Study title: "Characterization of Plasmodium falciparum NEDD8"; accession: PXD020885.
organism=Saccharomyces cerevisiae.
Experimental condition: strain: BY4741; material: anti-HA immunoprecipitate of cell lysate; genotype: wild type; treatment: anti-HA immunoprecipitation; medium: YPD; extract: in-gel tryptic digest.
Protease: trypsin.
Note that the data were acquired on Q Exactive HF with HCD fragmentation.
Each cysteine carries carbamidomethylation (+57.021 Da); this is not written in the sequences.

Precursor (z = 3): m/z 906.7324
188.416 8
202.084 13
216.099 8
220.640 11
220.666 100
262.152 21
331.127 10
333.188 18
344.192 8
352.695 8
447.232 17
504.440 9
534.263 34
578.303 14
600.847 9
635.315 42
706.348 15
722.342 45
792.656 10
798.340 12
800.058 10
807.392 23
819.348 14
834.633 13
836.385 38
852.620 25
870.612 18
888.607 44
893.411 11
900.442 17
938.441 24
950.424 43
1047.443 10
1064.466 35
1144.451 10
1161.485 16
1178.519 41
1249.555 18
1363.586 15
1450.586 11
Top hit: KSQAYGATMSNESNANNNNSTSNASR
Probability: 0.99
Chemical formula: C104H168N38O46S
Monoisotopic mass: 2717.1696 Da
Share of listed intensity explained: 60%
Backbone bonds with an ion: 16 of 25
Protein match: Manganese resistance protein MNR2 (MNR2, P35724)
Protein positions: 581-606
Protein's organism: Saccharomyces cerevisiae
Order not fixed by the main ion series: K1-Q3, A4-G6, S10-S13, S20-T21, S25-R26
Fragment assignments:
188.416 8 unknown
202.084 13 int. SN
216.099 8 int. SQ
220.640 11 unknown
220.666 100 unknown
262.152 21 y2
331.127 10 int. SNE
333.188 18 y3
344.192 8 b3
352.695 8 unknown
447.232 17 y4
504.440 9 unknown
534.263 34 y5
578.303 14 unknown
600.847 9 unknown
635.315 42 b6
706.348 15 b7
722.342 45 y7
792.656 10 unknown
798.340 12 unknown
800.058 10 unknown
807.392 23 b8
819.348 14 y8-NH3
834.633 13 unknown
836.385 38 y8
852.620 25 unknown
870.612 18 unknown
888.607 44 unknown
893.411 11 unknown
900.442 17 unknown
938.441 24 b9
950.424 43 y9
1047.443 10 y10-NH3
1064.466 35 y10
1144.451 10 unknown
1161.485 16 y11-NH3
1178.519 41 y11
1249.555 18 y12
1363.586 15 y13
1450.586 11 unknown